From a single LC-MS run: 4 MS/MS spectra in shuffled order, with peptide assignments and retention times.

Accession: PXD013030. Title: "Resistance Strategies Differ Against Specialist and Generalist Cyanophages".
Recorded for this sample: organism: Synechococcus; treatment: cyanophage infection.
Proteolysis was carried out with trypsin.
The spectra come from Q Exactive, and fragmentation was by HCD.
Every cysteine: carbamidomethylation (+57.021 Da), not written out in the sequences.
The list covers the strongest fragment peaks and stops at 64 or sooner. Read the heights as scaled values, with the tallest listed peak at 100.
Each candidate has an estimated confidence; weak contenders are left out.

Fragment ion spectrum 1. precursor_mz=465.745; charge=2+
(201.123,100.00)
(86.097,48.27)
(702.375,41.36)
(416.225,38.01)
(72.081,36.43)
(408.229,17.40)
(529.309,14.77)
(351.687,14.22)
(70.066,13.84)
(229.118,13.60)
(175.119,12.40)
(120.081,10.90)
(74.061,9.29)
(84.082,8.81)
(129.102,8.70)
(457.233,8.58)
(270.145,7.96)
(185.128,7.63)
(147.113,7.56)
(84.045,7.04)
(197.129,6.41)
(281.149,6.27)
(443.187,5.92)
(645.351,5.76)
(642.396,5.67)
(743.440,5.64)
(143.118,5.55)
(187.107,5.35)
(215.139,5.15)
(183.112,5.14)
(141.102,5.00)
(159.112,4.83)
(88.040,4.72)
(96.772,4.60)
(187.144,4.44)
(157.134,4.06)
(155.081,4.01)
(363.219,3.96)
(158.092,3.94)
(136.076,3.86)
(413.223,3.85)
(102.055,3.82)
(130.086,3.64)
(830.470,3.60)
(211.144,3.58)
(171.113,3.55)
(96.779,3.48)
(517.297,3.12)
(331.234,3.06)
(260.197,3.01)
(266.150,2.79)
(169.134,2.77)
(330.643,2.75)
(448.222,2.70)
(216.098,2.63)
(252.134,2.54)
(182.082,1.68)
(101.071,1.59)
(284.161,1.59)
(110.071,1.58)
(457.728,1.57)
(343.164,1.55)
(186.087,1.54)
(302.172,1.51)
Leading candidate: DLGGAADAIK
ID confidence: strong, 90%
Peaks accounted for: 84.082 (imm(K-NH3)) | 86.097 (imm(L/I)) | 88.040 (a1+) | 129.102 (y1-H2O+) | 130.086 (y1-NH3+) | 143.118 (LG-CO internal) | 147.113 (y1+) | 157.134 (AI-CO internal) | 171.113 (LG internal) | 185.128 (AI internal) | 186.087 (GGA internal) | 201.123 (a2+) | 229.118 (b2+) | 260.197 (y2+) | 331.234 (y3+) | 343.164 (b4+) | 351.687 (y8++) | 408.229 (y9++) | 457.233 (parent-NH3++) | 517.297 (y5+) | 645.351 (y7+) | 702.375 (y8+)
Eluted at 90.6 min

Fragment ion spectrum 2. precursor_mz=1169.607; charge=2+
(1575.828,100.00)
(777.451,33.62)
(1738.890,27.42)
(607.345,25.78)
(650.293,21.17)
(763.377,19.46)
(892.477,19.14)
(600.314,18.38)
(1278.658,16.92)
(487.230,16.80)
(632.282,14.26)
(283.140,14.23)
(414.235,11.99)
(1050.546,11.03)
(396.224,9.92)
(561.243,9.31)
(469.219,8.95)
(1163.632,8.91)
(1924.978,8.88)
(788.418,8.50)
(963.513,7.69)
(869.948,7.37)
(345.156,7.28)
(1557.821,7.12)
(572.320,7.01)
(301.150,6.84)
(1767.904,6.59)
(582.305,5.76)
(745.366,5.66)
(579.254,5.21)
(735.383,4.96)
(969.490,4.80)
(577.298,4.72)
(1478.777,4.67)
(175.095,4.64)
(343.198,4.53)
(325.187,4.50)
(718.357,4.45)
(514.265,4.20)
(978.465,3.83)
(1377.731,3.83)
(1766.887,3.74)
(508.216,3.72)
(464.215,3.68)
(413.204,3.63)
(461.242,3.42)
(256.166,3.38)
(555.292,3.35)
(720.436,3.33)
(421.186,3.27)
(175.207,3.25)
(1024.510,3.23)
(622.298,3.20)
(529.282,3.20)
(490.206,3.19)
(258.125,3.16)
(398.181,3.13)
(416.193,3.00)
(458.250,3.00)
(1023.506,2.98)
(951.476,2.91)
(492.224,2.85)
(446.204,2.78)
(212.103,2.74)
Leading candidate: AAISAWYPTVDLSAN[Deamidated]GLPSYLK
ID confidence: very strong, 99%
Peaks accounted for: 256.166 (b3+) | 258.125 (AW internal) | 325.187 (b4-H2O+) | 343.198 (b4+) | 345.156 (SAW internal) | 396.224 (b5-H2O+) | 413.204 (PTVD internal) | 414.235 (b5+) | 421.186 (AWY internal) | 461.242 (YPTV internal) | 508.216 (SAWY internal) | 572.320 (a6+) | 582.305 (b6-H2O+) | 600.314 (b6+) | 607.345 (y5+) | 720.436 (y6+) | 735.383 (a7+) | 745.366 (b7-H2O+) | 763.377 (b7+) | 777.451 (y7+) | 788.418 (y15++) | 869.948 (y16++) | 892.477 (y8+) | 963.513 (y9+) | 1050.546 (y10+) | 1163.632 (y11+) | 1278.658 (y12+) | 1377.731 (y13+) | 1478.777 (y14+) | 1557.821 (y15-H2O+) | 1575.828 (y15+) | 1738.890 (y16+) | 1924.978 (y17+)
Eluted at 220.1 min

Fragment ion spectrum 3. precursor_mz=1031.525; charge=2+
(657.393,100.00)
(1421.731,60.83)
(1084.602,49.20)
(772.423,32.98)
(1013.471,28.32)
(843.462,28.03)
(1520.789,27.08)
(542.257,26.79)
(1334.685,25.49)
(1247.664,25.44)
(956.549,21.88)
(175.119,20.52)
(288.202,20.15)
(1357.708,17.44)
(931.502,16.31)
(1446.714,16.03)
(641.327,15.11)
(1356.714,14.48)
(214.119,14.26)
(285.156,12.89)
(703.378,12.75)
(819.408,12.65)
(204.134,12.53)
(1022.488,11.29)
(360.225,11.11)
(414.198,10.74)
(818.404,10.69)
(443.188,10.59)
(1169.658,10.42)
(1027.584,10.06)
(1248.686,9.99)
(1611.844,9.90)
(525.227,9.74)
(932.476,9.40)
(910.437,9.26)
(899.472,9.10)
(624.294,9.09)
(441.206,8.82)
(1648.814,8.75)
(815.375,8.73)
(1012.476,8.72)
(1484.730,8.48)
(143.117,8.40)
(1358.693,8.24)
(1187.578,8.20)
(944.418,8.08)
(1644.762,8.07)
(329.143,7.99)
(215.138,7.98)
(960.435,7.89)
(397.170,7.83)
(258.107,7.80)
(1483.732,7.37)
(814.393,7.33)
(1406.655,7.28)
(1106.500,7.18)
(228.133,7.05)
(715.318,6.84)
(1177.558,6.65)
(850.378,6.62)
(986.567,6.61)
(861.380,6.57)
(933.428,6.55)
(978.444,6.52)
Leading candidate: VNAEQVSSYGALADPSLK[Formyl]GK
ID confidence: strong, 90%
Peaks accounted for: 204.134 (y2+) | 214.119 (b2+) | 228.133 (QV internal) | 258.107 (EQ internal) | 285.156 (b3+) | 329.143 (AEQ internal) | 360.225 (y3+) | 397.170 (b4-NH3+) | 414.198 (b4+) | 443.188 (NAEQ internal) | 525.227 (b5-NH3+) | 542.257 (b5+) | 624.294 (b6-NH3+) | 641.327 (b6+) | 657.393 (y6+) | 772.423 (y7+) | 815.375 (b8+) | 843.462 (y8+) | 956.549 (y9+) | 960.435 (b9-H2O+) | 978.444 (b9+) | 1027.584 (y10+) | 1084.602 (y11+) | 1106.500 (b11+) | 1247.664 (y12+) | 1334.685 (y13+) | 1421.731 (y14+) | 1520.789 (y15+)
Eluted at 149.2 min

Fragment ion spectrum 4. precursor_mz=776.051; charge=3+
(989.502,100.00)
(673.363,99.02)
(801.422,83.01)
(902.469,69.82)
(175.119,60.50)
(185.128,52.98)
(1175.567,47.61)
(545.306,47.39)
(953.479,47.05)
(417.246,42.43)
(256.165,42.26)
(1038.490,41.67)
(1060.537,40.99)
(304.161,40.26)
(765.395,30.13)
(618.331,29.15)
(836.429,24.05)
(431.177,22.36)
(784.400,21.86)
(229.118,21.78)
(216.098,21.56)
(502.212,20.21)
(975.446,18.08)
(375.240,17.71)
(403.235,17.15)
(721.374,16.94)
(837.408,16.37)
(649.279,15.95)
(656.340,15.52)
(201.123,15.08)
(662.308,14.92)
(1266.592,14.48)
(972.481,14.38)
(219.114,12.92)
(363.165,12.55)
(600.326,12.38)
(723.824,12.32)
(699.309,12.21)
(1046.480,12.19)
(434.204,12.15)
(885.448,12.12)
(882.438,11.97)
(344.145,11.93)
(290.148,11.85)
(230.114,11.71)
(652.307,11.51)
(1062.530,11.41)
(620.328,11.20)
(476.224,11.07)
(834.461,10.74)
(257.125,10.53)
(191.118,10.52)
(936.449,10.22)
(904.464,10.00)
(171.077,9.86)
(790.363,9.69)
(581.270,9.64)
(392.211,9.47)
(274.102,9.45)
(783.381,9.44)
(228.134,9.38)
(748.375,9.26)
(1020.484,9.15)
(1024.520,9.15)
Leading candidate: LAAFSQFASDLDASTQQQLER
ID confidence: very strong, 99%
Peaks accounted for: 175.119 (y1+) | 185.128 (b2+) | 191.118 (AF-CO internal) | 201.123 (DL-CO internal) | 216.098 (SQ internal) | 219.114 (AF internal) | 229.118 (DL internal) | 230.114 (TQ internal) | 256.165 (b3+) | 257.125 (QQ internal) | 274.102 (ASD internal) | 290.148 (AAF internal) | 304.161 (y2+) | 344.145 (DLD internal) | 363.165 (FSQ internal) | 375.240 (a4+) | 392.211 (y6-H2O++) | 403.235 (b4+) | 417.246 (y3+) | 431.177 (SDLD internal) | 434.204 (AFSQ internal) | 545.306 (y4+) | 618.331 (b6+) | 656.340 (y5-NH3+) | 673.363 (y5+) | 765.395 (b7+) | 784.400 (y6-NH3+) | 801.422 (y6+) | 836.429 (b8+) | 885.448 (y7-NH3+) | 902.469 (y7+) | 972.481 (y8-NH3+) | 989.502 (y8+) | 1020.484 (b10-H2O+) | 1038.490 (b10+) | 1060.537 (y9+) | 1175.567 (y10+) | 1266.592 (b12+)
Eluted at 201.3 min